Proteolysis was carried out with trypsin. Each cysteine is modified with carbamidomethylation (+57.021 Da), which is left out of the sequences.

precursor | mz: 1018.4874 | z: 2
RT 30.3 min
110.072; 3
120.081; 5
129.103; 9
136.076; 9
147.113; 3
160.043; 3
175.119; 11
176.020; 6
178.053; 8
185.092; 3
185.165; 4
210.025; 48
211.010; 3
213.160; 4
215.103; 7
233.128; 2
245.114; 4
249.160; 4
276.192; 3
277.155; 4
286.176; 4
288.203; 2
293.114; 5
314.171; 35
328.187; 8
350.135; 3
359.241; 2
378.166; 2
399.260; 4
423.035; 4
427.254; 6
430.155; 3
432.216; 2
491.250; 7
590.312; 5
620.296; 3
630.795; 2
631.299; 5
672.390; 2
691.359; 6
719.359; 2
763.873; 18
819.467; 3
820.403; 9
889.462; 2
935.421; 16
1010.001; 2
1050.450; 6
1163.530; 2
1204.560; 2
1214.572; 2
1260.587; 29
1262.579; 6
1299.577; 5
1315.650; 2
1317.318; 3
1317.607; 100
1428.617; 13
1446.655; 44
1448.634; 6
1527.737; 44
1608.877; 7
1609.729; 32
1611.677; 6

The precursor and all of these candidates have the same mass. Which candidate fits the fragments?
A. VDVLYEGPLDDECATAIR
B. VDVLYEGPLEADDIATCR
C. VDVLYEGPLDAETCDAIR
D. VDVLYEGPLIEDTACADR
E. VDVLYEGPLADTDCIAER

Answer: A, VDVLYEGPLDDECATAIR.

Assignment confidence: 99%
Annotated peaks: y12 at 1317.607 | y13 at 1446.655 | b3 at 314.171 | y14 at 1609.729 | y11 at 1260.587 | y8 at 935.421 | y1 at 175.119 | Y immonium at 136.076 | y7 at 820.403 | int(DVL) at 328.187 | b2 at 215.103 | int(DVLY) at 491.250 | y6 at 691.359 | y9 at 1050.450 | b4 at 427.254 | b5 at 590.312 | int(YE) at 293.114 | int(LY-28) at 249.160 | int(LY) at 277.155 | a4 at 399.260 | int(VL) at 213.160 | int(VL-28) at 185.165 | a3 at 286.176 | int(YEG) at 350.135 | y10 at 1163.530 | y11^2 at 630.795 | y3 at 359.241 | b6 at 719.359 | y2 at 288.203